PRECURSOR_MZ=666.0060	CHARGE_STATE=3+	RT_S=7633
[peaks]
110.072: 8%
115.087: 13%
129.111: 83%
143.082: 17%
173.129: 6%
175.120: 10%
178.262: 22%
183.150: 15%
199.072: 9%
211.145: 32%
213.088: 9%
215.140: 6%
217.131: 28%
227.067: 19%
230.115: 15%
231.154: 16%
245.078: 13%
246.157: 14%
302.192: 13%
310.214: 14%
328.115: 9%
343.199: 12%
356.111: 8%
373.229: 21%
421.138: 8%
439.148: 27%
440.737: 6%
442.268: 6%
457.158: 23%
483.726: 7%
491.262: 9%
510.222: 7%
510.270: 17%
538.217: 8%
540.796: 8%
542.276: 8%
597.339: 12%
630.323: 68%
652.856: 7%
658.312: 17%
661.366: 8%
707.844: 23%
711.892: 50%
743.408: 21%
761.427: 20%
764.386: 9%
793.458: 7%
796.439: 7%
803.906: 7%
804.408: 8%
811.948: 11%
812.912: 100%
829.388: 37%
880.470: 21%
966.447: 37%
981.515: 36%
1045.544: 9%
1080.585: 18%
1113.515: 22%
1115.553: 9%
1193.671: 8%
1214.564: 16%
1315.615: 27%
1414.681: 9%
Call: EDETVTQLVTHLPTGEAR (confidence 0.99)
Elemental formula: C84H138N24O32 | Intensity explained: 36% | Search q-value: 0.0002 | Taxon: Rhizobium etli | Order not shown by the fragments: E1-D2, P13-E16
Peak annotations:
- immonium H, 110.072
- y1, 175.120
- b2-H2O, 227.067
- b2, 245.078
- y2, 246.157
- internal-TQL, 343.199
- b3-H2O, 356.111
- y8++, 440.737
- internal-VTQL, 442.268
- b4-H2O, 457.158
- y9++, 491.262
- y10++, 540.796
- y11++, 597.339
- y6, 630.323
- y12-NH3++, 652.856
- y12++, 661.366
- y13++, 711.892
- y7, 743.408
- y14++, 761.427
- y15++, 811.948
- y8, 880.470
- y9, 981.515
- y10, 1080.585
- y11, 1193.671

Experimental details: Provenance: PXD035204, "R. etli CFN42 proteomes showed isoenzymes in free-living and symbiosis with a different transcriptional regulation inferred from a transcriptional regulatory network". organism=Rhizobium etli CFN 42. Sample details: strain: CFN42; material: bacteroids from root nodules; setting: symbiosis with Phaseolus vulgaris; time: 18 days post-inoculation. The protease here was trypsin. Acquired on LTQ with HCD.